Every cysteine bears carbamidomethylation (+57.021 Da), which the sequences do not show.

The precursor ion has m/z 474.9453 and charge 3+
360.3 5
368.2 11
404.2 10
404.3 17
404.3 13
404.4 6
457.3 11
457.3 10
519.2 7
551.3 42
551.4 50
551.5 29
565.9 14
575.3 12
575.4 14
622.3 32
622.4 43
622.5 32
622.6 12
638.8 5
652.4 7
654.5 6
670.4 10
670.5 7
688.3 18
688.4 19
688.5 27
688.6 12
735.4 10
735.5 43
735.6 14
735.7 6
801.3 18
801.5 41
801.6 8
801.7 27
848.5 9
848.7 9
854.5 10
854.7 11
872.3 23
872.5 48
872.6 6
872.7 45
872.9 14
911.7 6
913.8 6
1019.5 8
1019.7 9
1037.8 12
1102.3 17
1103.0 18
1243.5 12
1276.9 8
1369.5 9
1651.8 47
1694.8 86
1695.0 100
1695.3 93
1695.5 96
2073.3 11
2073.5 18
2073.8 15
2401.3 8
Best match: TTATSLLLAFGISK, highly likely
Modifications: none | Elemental formula: C65H111N15O20 | Precursor error: +0.8 ppm | Bond coverage: 6 of 13 | Protein match: DNA-directed RNA polymerase subunit beta (rpoB, Q6MRX6) | Position in protein: 271-284 | Precursor neutral mass: 1421.814 Da
Peak assignments: 551.4 -> y5+; 872.5 -> b9+; 622.4 -> y6+; 735.5 -> y7+; 801.5 -> b8+; 688.5 -> b7+; 404.3 -> y4+; 575.3 -> b6+ or y11++; 854.7 -> b9-H2O+; 368.2 -> y7++; 670.4 -> b7-H2O+; 1019.7 -> b10+; 848.5 -> y8+; 1276.9 -> b13+; 652.4 -> y13-H2O++; 638.8 -> b13++

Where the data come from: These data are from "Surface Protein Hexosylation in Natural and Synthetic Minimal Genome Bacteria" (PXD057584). Organisms in this study: Mycoplasmoides genitalium G37 and Mycoplasma mycoides subsp. capri str. GM12. Conditions of this sample: strain: JCVI-Syn3A; material: membrane-enriched cell fraction; genotype: synthetic minimal genome; medium: SP4 medium with 3 mg/mL maltose; time: stationary phase; extract: trypsin/Lys-C digest, C18 cleanup. The proteins were cleaved with trypsin. Instrument of acquisition: LTQ Orbitrap Velos Pro. Fragment tolerance: 0.5 m/z.